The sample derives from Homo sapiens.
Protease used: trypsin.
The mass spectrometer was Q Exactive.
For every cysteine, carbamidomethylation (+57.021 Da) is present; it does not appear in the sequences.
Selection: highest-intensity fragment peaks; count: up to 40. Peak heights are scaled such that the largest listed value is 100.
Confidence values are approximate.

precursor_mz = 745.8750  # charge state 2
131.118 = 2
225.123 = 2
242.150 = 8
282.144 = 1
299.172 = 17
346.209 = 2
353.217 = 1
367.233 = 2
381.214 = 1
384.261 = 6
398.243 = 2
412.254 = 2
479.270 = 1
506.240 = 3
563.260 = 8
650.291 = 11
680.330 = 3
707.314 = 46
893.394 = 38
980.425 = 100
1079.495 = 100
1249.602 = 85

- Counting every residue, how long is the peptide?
  Residues: 14.

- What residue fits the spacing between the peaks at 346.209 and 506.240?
  Spacing 160.031 -> cysteine (C) with carbamidomethylation, residue mass 160.031.

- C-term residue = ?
  K = lysine.

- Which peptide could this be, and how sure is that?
  LQGIVSWGSGCAQK [near certain]

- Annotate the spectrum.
  346.209 y3, 506.240 y4, 563.260 y5, 650.291 y6, 707.314 y7, 893.394 y8, 980.425 y9, 1079.495 y10, 1249.602 y12, 242.150 b2, 299.172 b3, 412.254 b4, 680.330 y13-H2O(2+), 225.123 b2-NH3, 282.144 b3-NH3, 384.261 a4, 398.243 internal QGIV

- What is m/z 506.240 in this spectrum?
  m/z 506.240 is labelled y4, which refers to the last 4 residues (CAQK), charge 1+.

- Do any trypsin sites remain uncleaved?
  Count: 0.

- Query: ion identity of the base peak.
  m/z 1079.495 is labelled y10, which refers to the last 10 residues (VSWGSGCAQK), charge 1+.

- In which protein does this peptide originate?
  Serine protease 1 (PRSS1, P00760, Bos taurus), residues 210 to 223.